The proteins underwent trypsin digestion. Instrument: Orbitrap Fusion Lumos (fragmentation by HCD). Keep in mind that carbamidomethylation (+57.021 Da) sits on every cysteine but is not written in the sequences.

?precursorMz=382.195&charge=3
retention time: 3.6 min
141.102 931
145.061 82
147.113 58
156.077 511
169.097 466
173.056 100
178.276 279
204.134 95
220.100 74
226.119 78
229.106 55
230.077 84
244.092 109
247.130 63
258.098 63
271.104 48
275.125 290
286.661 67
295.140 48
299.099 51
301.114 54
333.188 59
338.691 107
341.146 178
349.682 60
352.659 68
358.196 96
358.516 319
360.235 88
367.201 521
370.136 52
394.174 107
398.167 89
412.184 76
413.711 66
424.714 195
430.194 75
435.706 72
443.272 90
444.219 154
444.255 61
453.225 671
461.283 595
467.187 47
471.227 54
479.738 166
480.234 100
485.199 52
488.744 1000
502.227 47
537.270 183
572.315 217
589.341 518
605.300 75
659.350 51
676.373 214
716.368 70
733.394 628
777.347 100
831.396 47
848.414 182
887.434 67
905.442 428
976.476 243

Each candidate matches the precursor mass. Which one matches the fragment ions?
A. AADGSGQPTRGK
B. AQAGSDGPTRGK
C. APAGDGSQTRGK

Pick C, APAGDGSQTRGK. How many b and y ions match? 6 for A, 6 for B and 19 for C.

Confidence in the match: very strong
What each peak is: 147.11 [y1+]; 204.13 [y2+]; 360.24 [y3+]; 461.28 [y4+]; 589.34 [y5+]; 676.37 [y6+]; 338.69 [y6++]; 733.39 [y7+]; 367.20 [y7++]; 848.41 [y8+]; 424.71 [y8++]; 905.44 [y9+]; 453.23 [y9++]; 976.48 [y10+]; 488.74 [y10++]; 537.27 [y11++]; 358.52 [y11+++]; 169.10 [b2+]; 412.18 [b5+]; 471.23 [b10++]; 443.27 [y4-H2O+]; 444.26 [y4-NH3+]; 572.32 [y5-NH3+]; 286.66 [y5-NH3++]; 659.35 [y6-NH3+]; 716.37 [y7-NH3+]; 358.20 [y7-H2O++]; 831.40 [y8-NH3+]; 887.43 [y9-H2O+]; 444.22 [y9-H2O++]; 479.74 [y10-H2O++]; 480.23 [y10-NH3++]; 394.17 [b5-H2O+]; 141.10 [a2+]; 145.06 [GS internal]; 173.06 [GD internal]; 226.12 [PAG internal]; 230.08 [GDG internal]; 244.09 [AGD internal]; 301.11 [AGDG internal]; 341.15 [PAGD internal]; 398.17 [PAGDG internal]; 485.20 [PAGDGS internal]